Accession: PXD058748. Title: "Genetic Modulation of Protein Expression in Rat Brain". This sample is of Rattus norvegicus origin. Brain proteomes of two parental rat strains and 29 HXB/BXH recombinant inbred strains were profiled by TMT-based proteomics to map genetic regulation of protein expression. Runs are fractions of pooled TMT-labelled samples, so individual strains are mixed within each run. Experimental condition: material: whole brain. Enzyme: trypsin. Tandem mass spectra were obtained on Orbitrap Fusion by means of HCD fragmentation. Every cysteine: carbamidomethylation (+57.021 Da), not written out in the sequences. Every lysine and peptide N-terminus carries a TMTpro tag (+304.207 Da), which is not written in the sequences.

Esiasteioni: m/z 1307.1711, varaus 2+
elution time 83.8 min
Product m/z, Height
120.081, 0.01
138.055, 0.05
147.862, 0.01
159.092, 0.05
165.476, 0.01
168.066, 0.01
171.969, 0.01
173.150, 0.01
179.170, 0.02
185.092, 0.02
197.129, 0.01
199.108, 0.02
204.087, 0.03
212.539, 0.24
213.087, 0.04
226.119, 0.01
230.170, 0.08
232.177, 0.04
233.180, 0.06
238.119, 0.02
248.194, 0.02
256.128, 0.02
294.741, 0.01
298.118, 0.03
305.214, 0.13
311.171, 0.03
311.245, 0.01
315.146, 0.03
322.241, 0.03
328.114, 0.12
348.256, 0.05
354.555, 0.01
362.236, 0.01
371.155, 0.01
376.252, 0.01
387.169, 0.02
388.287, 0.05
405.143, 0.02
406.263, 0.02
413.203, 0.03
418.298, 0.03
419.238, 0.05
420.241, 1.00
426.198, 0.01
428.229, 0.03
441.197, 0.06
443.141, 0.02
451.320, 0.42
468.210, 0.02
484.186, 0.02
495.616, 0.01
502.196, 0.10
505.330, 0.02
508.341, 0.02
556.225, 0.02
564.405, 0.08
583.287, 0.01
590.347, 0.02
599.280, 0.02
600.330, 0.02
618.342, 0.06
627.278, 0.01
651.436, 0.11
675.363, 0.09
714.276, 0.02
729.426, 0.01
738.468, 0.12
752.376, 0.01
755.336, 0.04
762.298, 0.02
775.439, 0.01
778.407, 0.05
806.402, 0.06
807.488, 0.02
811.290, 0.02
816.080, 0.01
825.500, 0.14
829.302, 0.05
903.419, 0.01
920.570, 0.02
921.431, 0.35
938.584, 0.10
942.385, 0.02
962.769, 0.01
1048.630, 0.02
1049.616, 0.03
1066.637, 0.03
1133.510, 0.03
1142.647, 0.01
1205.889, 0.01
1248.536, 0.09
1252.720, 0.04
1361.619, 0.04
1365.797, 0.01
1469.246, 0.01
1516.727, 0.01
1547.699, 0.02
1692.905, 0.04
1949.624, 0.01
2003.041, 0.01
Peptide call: DPTGMDPDDIWQLSSSLK (near certain, 99%)
Chemical formula: C102[13C]14H183N23[15N]4O38S | Mass error: -0.5 ppm | Bonds covered: 15 of 17 | Taxon: Rattus norvegicus | Measured neutral mass: 2612.328 Da
Marked peaks: y1 = 451.320, y2 = 564.405, y3 = 651.436, y4 = 738.468, y5 = 825.500, y6 = 938.584, y7 = 1066.637, y8 = 1252.720, y9 = 1365.797, y12 = 1692.905, b1 = 420.241, b3 = 618.342, b4 = 675.363, b5 = 806.402, b6 = 921.431, b8 = 1133.510, b9 = 1248.536, b10 = 1361.619, b11 = 1547.699, y5-H2O = 807.488, y6-H2O = 920.570, y7-H2O = 1048.630, y7-NH3 = 1049.616, b3-H2O = 600.330, b6-H2O = 903.419, a3 = 590.347, a5 = 778.407, internal-DP-CO = 185.092, internal-PT = 199.108, internal-DP = 213.087, internal-PTG-H2O = 238.119, internal-PTG = 256.128, internal-WQ = 315.146, internal-DPD = 328.114, internal-PTGM = 387.169, internal-TGMD = 405.143, internal-IWQ = 428.229, internal-PDDI = 441.197, internal-DPDD = 443.141, internal-PTGMD = 502.196, internal-PDDIW = 627.278, internal-PDDIWQ = 755.336, immonium W = 159.092, whole tag = 305.214